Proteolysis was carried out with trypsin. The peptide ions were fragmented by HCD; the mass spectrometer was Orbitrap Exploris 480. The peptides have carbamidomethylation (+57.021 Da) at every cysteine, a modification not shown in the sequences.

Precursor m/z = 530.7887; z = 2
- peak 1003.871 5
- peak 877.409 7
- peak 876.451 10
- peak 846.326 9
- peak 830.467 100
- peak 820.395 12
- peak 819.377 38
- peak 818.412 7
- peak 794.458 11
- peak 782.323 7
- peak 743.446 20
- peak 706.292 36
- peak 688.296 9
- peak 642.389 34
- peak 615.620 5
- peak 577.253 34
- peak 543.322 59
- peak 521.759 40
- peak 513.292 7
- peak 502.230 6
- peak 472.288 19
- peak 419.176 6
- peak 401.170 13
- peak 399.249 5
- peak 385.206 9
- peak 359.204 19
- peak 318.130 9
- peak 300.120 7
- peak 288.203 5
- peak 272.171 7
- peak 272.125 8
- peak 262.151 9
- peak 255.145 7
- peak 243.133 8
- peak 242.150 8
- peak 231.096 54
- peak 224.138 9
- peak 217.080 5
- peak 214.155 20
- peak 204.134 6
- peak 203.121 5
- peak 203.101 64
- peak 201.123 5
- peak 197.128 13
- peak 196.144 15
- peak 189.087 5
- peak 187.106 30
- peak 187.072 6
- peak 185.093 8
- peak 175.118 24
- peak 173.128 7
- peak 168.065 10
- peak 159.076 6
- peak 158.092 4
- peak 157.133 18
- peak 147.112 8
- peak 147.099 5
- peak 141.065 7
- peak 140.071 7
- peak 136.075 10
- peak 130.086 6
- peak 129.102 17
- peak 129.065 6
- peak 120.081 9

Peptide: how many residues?
Peptide length = 10 residues.

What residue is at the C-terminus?
R = arginine.

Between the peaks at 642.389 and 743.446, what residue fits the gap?
That is a gap of 101.057, so it matches threonine (T) (residue mass 101.048).

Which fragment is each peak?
{"175.12": "y1+ +R", "272.17": "y2+ +P", "359.20": "y3+ +S", "472.29": "y4+ +I", "543.32": "y5+ +A", "642.39": "y6+ +V", "743.45": "y7+ +T", "830.47": "y8+ +S", "231.10": "b2+ +TE", "318.13": "b3+ +S", "419.18": "b4+ +T", "158.09": "y1-NH3+", "255.15": "y2-NH3+", "300.12": "b3-H2O+", "401.17": "b4-H2O+", "203.10": "a2+", "173.13": "int(TV-CO)", "185.09": "int(SP)", "189.09": "int(ST)", "201.12": "int(TV)", "217.08": "int(ES)"}

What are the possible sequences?
TESTVAISPR
Assignment confidence: 90%

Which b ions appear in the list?
b2, b3 and b4.

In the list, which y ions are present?
y1, y2, y3, y4, y5, y6, y7 and y8.

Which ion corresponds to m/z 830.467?
Peak m/z 830.467 -> y8+: the last 8 residues (STVAISPR), charge 1+.